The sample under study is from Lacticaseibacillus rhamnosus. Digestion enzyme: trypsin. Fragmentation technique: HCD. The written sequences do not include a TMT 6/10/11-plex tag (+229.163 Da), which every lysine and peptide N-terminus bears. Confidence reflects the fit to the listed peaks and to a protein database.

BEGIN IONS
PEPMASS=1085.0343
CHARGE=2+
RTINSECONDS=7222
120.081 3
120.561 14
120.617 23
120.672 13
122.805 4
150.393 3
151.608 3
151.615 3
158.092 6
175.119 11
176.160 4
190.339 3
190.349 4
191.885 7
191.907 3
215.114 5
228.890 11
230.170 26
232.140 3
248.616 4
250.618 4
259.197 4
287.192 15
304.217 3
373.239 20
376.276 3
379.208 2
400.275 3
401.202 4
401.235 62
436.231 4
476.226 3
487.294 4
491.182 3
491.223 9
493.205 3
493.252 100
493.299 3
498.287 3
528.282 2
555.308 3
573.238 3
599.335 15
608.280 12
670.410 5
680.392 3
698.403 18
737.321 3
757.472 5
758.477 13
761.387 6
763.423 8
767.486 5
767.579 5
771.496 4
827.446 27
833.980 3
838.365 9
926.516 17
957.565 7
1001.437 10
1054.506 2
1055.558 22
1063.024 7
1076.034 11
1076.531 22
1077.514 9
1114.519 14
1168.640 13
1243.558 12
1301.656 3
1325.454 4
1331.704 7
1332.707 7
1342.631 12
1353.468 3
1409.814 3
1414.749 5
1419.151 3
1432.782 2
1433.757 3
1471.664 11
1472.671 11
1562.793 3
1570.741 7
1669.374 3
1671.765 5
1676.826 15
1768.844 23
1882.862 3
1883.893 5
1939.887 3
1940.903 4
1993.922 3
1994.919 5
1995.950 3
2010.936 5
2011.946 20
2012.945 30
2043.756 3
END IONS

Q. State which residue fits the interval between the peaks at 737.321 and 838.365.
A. With a residue mass of 101.048, threonine (T) matches the gap of 101.044.

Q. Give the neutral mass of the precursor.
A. With 1.00728 as the proton mass, (m/z − 1.00728) × 2 = 2168.054 Da.

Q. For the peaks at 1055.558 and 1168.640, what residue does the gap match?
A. The two peaks differ by 113.082; this matches leucine or isoleucine (L/I), residue mass 113.084.

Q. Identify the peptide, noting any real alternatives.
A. GNPTVEVELYTEDGGFGR [0.99]

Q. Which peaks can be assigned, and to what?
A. 175.119: y1; 232.140: y2; 379.208: y3; 436.231: y4; 493.252: y5; 608.280: y6; 737.321: y7; 838.365: y8; 1001.437: y9; 1114.519: y10; 1243.558: y11; 1342.631: y12; 1471.664: y13; 1570.741: y14; 1768.844: y16; 287.192: b1; 401.235: b2; 498.287: b3; 599.335: b4; 698.403: b5; 827.446: b6; 926.516: b7; 1055.558: b8; 1168.640: b9; 1331.704: b10; 1676.826: b13; 158.092: y1-NH3; 215.114: y2-NH3; 476.226: y5-NH3; 680.392: b5-H2O; 1414.749: b11-H2O; 259.197: a1; 373.239: a2; 670.410: a5; 1076.034: prec-H2O 2+; 1076.531: prec-NH3 2+; 120.081: Imm-F; 230.170: intact tag; 1332.707: b10 isotope; 1472.671: y13 isotope

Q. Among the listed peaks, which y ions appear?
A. y1, y2, y3, y4, y5, y6, y7, y8, y9, y10, y11, y12, y13, y14 and y16.